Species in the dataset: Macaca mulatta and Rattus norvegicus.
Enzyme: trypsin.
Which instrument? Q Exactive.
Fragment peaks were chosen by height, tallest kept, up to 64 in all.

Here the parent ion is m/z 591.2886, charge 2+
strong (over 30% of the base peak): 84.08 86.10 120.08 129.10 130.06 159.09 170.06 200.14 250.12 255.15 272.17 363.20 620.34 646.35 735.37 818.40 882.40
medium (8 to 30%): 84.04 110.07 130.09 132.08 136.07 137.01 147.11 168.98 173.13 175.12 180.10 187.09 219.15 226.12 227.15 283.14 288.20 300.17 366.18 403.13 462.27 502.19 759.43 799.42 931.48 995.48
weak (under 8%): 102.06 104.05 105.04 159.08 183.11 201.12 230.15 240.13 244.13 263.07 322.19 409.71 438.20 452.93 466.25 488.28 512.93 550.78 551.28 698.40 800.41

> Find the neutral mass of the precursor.
Neutral mass: 1180.563 Da; formula: (m/z − 1.00728) × 2.

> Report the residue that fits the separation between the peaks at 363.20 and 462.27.
Delta = 99.07; match: valine (V) (residue mass 99.07).

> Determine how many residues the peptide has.
Residue count: 10.

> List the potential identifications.
WLM(ox)DGTVLCK
Estimated confidence: almost certain, 99%

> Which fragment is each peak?
84.08 [immonium K-NH3], 86.10 [immonium L/I], 104.05 [immonium M], 129.10 [y1-H2O], 130.09 [y1-NH3], 147.11 [y1], 159.09 [immonium W], 250.12 [y2], 272.17 [a2], 300.17 [b2], 363.20 [y3], 462.27 [y4], 620.34 [y6], 735.37 [y7], 818.40 [y8-CH4SO], 882.40 [y8], 931.48 [y9-CH4SO], 995.48 [y9]

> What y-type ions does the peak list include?
y1, y2, y3, y4, y6, y7, y8 and y9.

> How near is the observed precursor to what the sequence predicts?
The calculated value is m/z 591.2883, and the resulting error is +0.5 ppm.